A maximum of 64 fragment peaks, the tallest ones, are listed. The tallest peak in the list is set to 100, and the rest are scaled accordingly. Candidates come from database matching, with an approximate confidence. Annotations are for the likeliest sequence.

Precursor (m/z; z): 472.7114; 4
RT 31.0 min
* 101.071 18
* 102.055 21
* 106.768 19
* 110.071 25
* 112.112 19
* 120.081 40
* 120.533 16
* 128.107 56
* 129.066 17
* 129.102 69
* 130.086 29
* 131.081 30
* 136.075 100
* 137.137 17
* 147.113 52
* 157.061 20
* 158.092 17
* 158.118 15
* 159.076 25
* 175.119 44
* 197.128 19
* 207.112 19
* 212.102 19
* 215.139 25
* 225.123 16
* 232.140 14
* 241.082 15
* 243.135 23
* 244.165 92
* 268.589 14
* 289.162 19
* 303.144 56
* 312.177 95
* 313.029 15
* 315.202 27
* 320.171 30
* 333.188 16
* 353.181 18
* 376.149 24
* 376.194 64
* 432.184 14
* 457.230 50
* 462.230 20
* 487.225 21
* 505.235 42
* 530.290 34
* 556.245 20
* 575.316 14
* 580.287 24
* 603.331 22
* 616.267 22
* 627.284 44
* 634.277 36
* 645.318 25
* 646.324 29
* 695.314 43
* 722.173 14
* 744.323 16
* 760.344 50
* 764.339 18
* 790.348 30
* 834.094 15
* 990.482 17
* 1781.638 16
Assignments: 175.119: y1 +R, 312.177: y2 +H, 556.245: y4 +EN(deam), 627.284: y5 +A, 790.348: y6 +Y, 320.171: b2 +YR, 580.287: b4 +PY, 695.314: b5 +D, 158.092: y1-NH3, 303.144: b2-NH3, 764.339: b6-H2O, 376.149: internal PYD, 102.055: imm E, 110.071: imm H, 136.075: imm Y
Top candidate: YRPYDSSASAYAEN(deam)HR
P(correct): 0.98
PTMs: deamidation on N14
Theoretical neutral mass: 1886.8184 Da
Precursor mass error: -1.0 ppm
Backbone bonds with an ion: 8 of 15
Protein's organism: Mus musculus
Measured neutral mass: 1886.816 Da

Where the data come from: Organism of origin: Mus musculus. Sample details: strain: Fh1fl/fl cell line; material: cells; genotype: wild type (Fh1 floxed); time: 48 hours culture; extract: RIME immunoprecipitation, on-bead tryptic digest. Digestion protease: trypsin. Data were collected with HCD fragmentation on Q Exactive HF.